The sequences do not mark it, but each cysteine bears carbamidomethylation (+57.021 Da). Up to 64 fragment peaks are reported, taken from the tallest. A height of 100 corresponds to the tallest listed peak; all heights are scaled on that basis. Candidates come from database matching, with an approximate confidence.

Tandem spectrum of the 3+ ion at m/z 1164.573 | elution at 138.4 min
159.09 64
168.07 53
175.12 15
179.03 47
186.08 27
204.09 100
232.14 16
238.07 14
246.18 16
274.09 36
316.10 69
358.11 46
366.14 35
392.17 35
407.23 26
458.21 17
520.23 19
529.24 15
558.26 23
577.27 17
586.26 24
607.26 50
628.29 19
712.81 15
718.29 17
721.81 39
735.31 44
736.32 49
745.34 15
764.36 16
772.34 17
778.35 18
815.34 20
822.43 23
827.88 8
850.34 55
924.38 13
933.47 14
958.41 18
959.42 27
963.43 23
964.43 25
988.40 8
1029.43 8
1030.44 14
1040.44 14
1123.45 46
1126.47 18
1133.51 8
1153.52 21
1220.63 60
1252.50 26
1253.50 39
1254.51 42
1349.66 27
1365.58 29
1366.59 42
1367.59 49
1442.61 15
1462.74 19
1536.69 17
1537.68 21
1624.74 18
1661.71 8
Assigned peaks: 246.18: y2 +VK, 822.43: y7, 1220.63: y11, 1349.66: y12 +E, 1462.74: y13 +L, 815.34: b8, 1040.44: b10 +PQ, 1153.52: b11 +L, 577.27: b11^2, 1442.61: b14 +SSD, 721.81: b14^2, 778.35: b15^2 +I, 827.88: b16^2 +V, 933.47: y8-NH3, 712.81: b14-H2O^2, 1537.68: b15-H2O
Possible peptides:
#1 TM[+15.9949]SPAHSSPQLSSDIVFDILEGNVQNSFDIVK: fairly confident
Modifications: oxidation on M2
Chemical formula: C152H239N39O53S
Share of listed intensity explained: 19%
Bonds covered: 11 of 31
Protein: Fibulin-1 (FBLN1, B5X3N0)
Observed mass: 3490.697 Da
Order taken from the database: T1-S8, P9-Q10, S12-D14, F17-I19, G22-Q25, N26-I30, V31-K32

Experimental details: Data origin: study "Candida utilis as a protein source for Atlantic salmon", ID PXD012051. The specimen is from Salmo salar. Experimental condition: material: blood plasma. Digestion protease: trypsin. The instrument in this experiment was Q Exactive.